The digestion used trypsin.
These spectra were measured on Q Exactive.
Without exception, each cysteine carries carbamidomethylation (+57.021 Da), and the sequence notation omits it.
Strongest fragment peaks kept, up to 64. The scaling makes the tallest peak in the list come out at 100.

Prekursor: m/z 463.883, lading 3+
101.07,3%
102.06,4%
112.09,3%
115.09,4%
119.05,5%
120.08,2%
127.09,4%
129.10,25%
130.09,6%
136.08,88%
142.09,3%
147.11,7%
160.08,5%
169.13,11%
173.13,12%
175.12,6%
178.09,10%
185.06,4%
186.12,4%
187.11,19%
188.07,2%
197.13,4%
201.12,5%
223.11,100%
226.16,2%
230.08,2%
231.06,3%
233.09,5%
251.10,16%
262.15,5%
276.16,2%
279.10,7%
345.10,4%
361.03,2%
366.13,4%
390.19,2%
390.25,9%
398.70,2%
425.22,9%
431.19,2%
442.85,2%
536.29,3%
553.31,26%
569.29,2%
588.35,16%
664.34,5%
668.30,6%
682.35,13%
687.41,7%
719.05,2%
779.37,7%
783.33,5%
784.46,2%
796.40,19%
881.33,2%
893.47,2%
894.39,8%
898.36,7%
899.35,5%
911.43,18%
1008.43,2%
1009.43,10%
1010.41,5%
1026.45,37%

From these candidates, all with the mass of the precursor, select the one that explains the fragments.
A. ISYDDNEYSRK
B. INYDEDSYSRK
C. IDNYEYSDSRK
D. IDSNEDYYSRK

Answer: A, ISYDDNEYSRK. Series b and y, matched ions: 9 for A, 3 for B, 2 for C and 3 for D.

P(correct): 0.99
Ion assignments:
147.11,y1
390.25,y3
553.31,y4
682.35,y5
796.40,y6
398.70,y6++
911.43,y7
1026.45,y8
201.12,b2
129.10,y1-H2O
130.09,y1-NH3
536.29,y4-NH3
664.34,y5-H2O
779.37,y6-NH3
390.19,y6-NH3++
894.39,y7-NH3
1008.43,y8-H2O
1009.43,y8-NH3
173.13,a2
223.11,internal SY-CO
230.08,internal DN
231.06,internal DD
233.09,internal SY-H2O
251.10,internal SY
279.10,internal YD
345.10,internal DDN
366.13,internal SYD
102.06,imm(E)
112.09,imm(R-NH3)
136.08,imm(Y)